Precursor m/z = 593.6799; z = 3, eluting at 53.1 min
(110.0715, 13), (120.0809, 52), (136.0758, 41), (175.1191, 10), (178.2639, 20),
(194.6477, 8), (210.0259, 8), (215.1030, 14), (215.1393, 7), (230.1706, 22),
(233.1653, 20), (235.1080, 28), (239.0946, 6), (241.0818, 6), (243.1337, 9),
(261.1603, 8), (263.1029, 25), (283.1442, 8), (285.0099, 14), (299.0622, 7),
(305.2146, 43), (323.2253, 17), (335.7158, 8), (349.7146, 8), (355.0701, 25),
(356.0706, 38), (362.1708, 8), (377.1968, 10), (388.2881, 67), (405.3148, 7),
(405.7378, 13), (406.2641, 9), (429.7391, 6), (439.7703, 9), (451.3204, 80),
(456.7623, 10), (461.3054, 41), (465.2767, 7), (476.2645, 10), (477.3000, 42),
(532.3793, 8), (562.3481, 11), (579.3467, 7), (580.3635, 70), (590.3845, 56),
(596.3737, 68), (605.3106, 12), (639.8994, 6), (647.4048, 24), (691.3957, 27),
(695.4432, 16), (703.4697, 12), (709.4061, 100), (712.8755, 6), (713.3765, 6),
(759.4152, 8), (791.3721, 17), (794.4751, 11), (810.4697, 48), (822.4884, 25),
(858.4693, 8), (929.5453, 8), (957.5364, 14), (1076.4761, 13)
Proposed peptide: YK(tmtpro)VDFIEEK(tmtpro)
Probability correct: 0.99
Alternatives: none
Mass error: +3.8 ppm
Matched intensity: 58%
Protein match: Large ribosomal subunit protein mL39 (Mrpl39, Q9JKF7)
Taxon: Mus musculus
Precursor neutral mass: 1778.018 Da
Annotated peaks:
(110.0715, 13) ?, (120.0809, 52) imm(F), (136.0758, 41) imm(Y), (175.1191, 10) ?, (178.2639, 20) ?,
(194.6477, 8) ?, (210.0259, 8) ?, (215.1030, 14) int(VD), (215.1393, 7) int(IE-CO), (230.1706, 22) ?,
(233.1653, 20) int(FI-CO), (235.1080, 28) int(DF-CO), (239.0946, 6) ?, (241.0818, 6) ?, (243.1337, 9) int(IE),
(261.1603, 8) int(FI), (263.1029, 25) int(DF), (283.1442, 8) ?, (285.0099, 14) ?, (299.0622, 7) ?,
(305.2146, 43) tag ion, (323.2253, 17) ?, (335.7158, 8) ?, (349.7146, 8) ?, (355.0701, 25) ?,
(356.0706, 38) ?, (362.1708, 8) int(VDF), (377.1968, 10) ?, (388.2881, 67) ?, (405.3148, 7) ?,
(405.7378, 13) b4(2+), (406.2641, 9) ?, (429.7391, 6) ?, (439.7703, 9) ?, (451.3204, 80) y1,
(456.7623, 10) ?, (461.3054, 41) ?, (465.2767, 7) ?, (476.2645, 10) ?, (477.3000, 42) ?,
(532.3793, 8) int(K(tmtpro)V), (562.3481, 11) y2-H2O, (579.3467, 7) b2-NH3, (580.3635, 70) y2, (590.3845, 56) ?,
(596.3737, 68) b2, (605.3106, 12) ?, (639.8994, 6) ?, (647.4048, 24) int(K(tmtpro)VD), (691.3957, 27) y3-H2O,
(695.4432, 16) b3, (703.4697, 12) ?, (709.4061, 100) y3, (712.8755, 6) ?, (713.3765, 6) ?,
(759.4152, 8) ?, (791.3721, 17) ?, (794.4751, 11) int(K(tmtpro)VDF), (810.4697, 48) b4, (822.4884, 25) y4,
(858.4693, 8) ?, (929.5453, 8) a5, (957.5364, 14) b5, (1076.4761, 13) ?

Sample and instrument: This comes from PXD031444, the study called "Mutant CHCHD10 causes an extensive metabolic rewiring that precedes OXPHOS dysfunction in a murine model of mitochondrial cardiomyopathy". organism=Mus musculus. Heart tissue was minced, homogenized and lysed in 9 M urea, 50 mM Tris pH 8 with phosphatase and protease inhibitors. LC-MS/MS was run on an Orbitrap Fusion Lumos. Sample conditions: material: heart. Proteolytic enzyme: trypsin. MS instrument: Orbitrap Fusion Lumos | fragmentation: HCD.